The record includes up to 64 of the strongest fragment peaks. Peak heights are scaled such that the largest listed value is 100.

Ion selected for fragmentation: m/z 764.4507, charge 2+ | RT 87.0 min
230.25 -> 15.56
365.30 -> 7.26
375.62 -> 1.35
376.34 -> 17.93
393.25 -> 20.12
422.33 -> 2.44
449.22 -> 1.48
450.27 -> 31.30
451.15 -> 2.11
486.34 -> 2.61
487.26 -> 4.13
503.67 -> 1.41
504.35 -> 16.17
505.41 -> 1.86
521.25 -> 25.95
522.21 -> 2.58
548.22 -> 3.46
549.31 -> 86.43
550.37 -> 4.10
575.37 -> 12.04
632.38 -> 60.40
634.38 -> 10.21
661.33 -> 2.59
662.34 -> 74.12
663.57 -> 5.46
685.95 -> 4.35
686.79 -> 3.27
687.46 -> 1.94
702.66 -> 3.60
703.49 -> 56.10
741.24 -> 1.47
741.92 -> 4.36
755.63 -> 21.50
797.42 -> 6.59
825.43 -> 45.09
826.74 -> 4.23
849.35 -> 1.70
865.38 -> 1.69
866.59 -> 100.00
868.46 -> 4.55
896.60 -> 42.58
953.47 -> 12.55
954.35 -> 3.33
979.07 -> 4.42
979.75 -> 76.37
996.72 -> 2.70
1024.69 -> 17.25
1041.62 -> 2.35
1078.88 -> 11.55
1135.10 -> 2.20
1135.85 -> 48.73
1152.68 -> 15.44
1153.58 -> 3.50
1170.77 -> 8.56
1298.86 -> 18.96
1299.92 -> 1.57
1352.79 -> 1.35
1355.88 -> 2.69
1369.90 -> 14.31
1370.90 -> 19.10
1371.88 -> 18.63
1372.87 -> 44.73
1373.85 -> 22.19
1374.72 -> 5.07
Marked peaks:
  376.34 y_1
  504.35 y_2
  575.37 y_3
  632.38 y_4
  703.49 y_5
  866.59 y_6
  979.75 y_7
  1078.88 y_8
  1135.85 y_9
  393.25 b_1
  450.27 b_2
  549.31 b_3
  662.34 b_4
  825.43 b_5
  896.60 b_6
  953.47 b_7
  1024.69 b_8
  1152.68 b_9
  486.34 y_2-H2O
  487.26 y_2-NH3
  365.30 a_1
  422.33 a_2
  521.25 a_3
  634.38 a_4
  797.42 a_5
  868.46 a_6
  996.72 a_8
  755.63 prec-H2O 2+
  451.15 b_2 isotope
  505.41 y_2 isotope
  550.37 b_3 isotope
  954.35 b_7 isotope
  1153.58 b_9 isotope
Best hit: (+229.16)-YGVIYAGAQK(+229.16)
Posterior probability: 0.99
Modified residues: a TMT 6/10/11-plex tag on the N-terminus and a TMT 6/10/11-plex tag on K10
Formula: C66[13C]8H116N14[15N]2O18
Explained intensity: 79%
Bonds covered: 9 of 9
Species: Paratrimastix pyriformis

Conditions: Material from Paratrimastix pyriformis was analysed. Conditions of this sample: material: cells; tmt channels: differential centrifugation subcellular fractions (LOPIT). Digestion protease: trypsin. Instrument used: Orbitrap Fusion. Fragmentation used: CID. Fragment masses are of low resolution, good to about 0.5 m/z.